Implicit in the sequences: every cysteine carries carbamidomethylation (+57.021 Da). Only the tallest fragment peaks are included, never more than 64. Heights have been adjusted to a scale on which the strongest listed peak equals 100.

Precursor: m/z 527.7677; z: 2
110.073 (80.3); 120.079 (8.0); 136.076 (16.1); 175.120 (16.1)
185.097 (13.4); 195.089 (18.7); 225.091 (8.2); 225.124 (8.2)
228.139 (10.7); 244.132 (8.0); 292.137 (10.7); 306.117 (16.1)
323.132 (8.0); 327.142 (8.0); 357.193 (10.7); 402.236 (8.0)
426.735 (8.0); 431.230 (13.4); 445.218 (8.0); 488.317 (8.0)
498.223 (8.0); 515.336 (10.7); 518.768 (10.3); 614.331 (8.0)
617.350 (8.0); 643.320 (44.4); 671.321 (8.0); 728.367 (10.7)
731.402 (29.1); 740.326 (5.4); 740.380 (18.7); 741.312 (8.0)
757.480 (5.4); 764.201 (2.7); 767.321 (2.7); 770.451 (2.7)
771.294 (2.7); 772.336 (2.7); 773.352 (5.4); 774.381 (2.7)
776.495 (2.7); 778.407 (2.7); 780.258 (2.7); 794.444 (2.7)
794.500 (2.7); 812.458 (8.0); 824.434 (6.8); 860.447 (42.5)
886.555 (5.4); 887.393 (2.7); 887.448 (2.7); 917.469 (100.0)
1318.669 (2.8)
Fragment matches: {"y(8)": 917.469, "Imm-H": 110.073, "y(7)": 860.447, "y(6)": 731.402, "b(2)": 195.089, "y(1)": 175.120, "b(3)-18": 306.117, "y(4)": 515.336, "parent-18^2": 518.768, "b(7)": 767.321}
Best match: HGESELNLR
Confidence: secure, 99%
Calculated monoisotopic mass: 1053.5203 Da | Precursor mass error: +0.5 ppm | Bonds covered: 6 of 8 | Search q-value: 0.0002 | From protein: 6-phosphofructo-2-kinase/fructose-2,6-biphosphatase 1 (PFKFB1, A0A5F9C2K8) | Species: Oryctolagus cuniculus | Observed mass: 1053.521 Da

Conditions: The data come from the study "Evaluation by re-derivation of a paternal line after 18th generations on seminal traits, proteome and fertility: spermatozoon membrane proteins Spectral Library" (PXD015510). organism=Oryctolagus cuniculus cuniculus. Recorded for this sample: strain: paternal line R; material: spermatozoa. Proteolysis was carried out with trypsin. Instrument used: TripleTOF 5600.